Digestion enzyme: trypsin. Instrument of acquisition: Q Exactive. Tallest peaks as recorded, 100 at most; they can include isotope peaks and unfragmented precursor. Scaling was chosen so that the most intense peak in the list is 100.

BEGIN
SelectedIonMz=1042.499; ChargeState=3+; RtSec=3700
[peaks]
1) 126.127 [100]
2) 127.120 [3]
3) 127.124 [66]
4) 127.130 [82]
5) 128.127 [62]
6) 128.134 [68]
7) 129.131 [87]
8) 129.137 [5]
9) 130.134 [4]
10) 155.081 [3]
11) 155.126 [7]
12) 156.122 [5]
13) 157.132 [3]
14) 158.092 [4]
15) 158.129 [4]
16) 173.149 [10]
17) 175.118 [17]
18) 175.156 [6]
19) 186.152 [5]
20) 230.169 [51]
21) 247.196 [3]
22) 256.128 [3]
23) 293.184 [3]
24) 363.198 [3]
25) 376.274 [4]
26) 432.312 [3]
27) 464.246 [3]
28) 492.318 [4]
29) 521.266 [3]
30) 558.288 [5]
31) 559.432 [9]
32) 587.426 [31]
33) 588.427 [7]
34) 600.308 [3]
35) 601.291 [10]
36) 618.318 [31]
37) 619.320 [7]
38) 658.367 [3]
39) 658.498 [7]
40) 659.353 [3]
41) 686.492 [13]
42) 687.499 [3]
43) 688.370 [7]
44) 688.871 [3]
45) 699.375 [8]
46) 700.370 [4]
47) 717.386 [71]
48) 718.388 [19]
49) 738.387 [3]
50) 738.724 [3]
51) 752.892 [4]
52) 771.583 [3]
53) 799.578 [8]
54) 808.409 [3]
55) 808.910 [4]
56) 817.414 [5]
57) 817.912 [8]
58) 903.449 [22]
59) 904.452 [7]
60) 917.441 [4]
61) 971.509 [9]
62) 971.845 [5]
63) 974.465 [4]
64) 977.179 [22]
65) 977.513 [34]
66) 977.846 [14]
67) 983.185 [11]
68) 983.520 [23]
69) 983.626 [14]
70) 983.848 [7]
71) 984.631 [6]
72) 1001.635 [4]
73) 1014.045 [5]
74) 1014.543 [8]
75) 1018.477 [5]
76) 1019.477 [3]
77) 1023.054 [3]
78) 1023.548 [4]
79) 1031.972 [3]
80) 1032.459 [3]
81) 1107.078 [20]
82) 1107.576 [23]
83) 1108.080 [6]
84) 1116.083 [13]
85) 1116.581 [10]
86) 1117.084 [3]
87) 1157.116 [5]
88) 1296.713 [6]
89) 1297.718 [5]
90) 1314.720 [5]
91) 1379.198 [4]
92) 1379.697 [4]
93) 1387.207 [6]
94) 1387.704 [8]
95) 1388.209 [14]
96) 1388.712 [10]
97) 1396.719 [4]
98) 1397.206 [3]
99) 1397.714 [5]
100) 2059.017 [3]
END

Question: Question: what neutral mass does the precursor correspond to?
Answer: Neutral mass = 3 × (m/z − 1.00728) = 3124.475 Da.

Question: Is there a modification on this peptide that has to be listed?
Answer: Yes, a TMT 6/10/11-plex tag on the N-terminus, a TMT 6/10/11-plex tag on K1, phosphorylation on S4, phosphorylation on S6 and a TMT 6/10/11-plex tag on K11.

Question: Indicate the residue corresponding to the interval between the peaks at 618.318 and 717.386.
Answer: Gap 99.068: valine (V), residue mass 99.068.

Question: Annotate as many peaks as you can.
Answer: reporter (126.127) | reporter (127.120) | reporter (127.124) | reporter (127.130) | reporter (128.127) | reporter (128.134) | reporter (129.131) | reporter (129.137) | reporter (130.134) | int(PG) (155.081) | y1-NH3+ (158.092) | y1+ (175.118) | whole tag (230.169) | int(PGT) (256.128) | y3+ (363.198) | y4+ (464.246) | b5-H3PO4++ (492.318) | y5+ (521.266) | a1+ (559.432) | b1+ (587.426) | b1+ M+1 (588.427) | y6-H2O+ (600.308) | y6-NH3+ (601.291) | y6+ (618.318) | y6+ M+1 (619.320) | a2+ (658.498) | int(K[TMT6plex]DAD) (659.353) | b2+ (686.492) | b2+ M+1 (687.499) | y11++ (688.370) | y11++ M+1 (688.871) | y7-H2O+ (699.375) | y7+ (717.386) | y7+ M+1 (718.388) | y12++ (752.892) | a3+ (771.583) | b3+ (799.578) | y13-H2O++ (808.409) | y13-H2O++ M+1 (808.910) | y13++ (817.414) | y13++ M+1 (817.912) | y9+ (903.449) | y9+ M+1 (904.452) | b5-H3PO4+ (983.626) | b5-H3PO4+ M+1 (984.631) | y10+ (1018.477) | y10+ M+1 (1019.477)

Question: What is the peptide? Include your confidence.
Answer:
* [TMT6plex]-K[TMT6plex]VLS[Phospho]DS[Phospho]EDEEK[TMT6plex]DADVPGTSTR: 99%